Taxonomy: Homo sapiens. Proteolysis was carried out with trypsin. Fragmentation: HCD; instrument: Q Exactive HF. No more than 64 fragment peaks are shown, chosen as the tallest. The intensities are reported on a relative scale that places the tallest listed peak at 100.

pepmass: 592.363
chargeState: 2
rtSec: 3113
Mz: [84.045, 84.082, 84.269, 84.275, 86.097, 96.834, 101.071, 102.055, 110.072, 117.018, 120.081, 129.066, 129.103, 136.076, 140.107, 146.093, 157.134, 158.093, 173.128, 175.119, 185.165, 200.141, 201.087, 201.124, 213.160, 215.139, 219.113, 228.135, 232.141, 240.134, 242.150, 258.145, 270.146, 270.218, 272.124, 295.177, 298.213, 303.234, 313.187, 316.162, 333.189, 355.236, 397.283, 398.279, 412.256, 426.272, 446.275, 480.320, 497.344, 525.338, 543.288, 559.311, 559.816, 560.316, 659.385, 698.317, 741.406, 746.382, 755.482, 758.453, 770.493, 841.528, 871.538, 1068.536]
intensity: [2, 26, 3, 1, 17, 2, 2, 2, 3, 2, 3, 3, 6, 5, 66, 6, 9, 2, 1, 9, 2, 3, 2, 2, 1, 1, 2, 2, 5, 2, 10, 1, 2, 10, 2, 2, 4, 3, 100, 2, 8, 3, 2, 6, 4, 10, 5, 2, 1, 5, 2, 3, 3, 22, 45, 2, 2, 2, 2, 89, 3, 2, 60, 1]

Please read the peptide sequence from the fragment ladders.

Precursor m/z 592.363 at 2+ works out to 1182.711 Da neutral mass.

We read the y series from the C-terminus, starting from water plus a proton (19.018):
y1 175.119: +156.101 = R
y2 232.141: +57.022 = G
y3 333.189: +101.048 = T
y4 446.275: +113.086 = L/I
y5 560.316: +114.041 = N
y6 659.385: +99.069 = V
y7 758.453: +99.068 = V
y8 871.538: +113.085 = L/I
From the last y ion to the intact peptide (MH+): 312.18 = an unresolved gap

Stepping through the b ions from the N-terminus, beginning from a proton (1.007):
b? 129.066: +128.059 = a gap, perhaps Q, or A + G
b? 313.187: +184.121 = a gap, perhaps A + L/I
b? 426.272: +113.085 = L/I
b? 525.338: +99.066 = V

From these steps alone: <128.059><184.121>LVVNLTGR. Any L could be I.

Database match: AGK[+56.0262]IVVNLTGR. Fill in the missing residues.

128.059 = AG (calculated 128.059)
184.121 = K[+56.0262] (calculated 184.121)
Total: 1182.708 Da calculated, 1182.711 Da from the precursor.

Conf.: 0.90
Labelled peaks: 175.12 [y1], 232.14 [y2], 333.19 [y3], 446.28 [y4], 560.32 [y5], 659.39 [y6], 758.45 [y7], 871.54 [y8], 129.07 [b2], 313.19 [b3], 426.27 [b4], 525.34 [b5], 158.09 [y1-17], 316.16 [y3-17], 543.29 [y5-17], 295.18 [b3-18], 101.07 [a2], 398.28 [a4], 497.34 [a5], 185.17 [int. IV-28], 200.14 [int. NL-28], 213.16 [int. IV], 215.14 [int. LT], 228.14 [int. NL], 242.15 [int. GK[+56.0262]], 270.22 [int. K[+56.0262]I-28], 298.21 [int. K[+56.0262]I], 355.24 [int. GK[+56.0262]I], 397.28 [int. K[+56.0262]IV], 86.10 [imm L/I]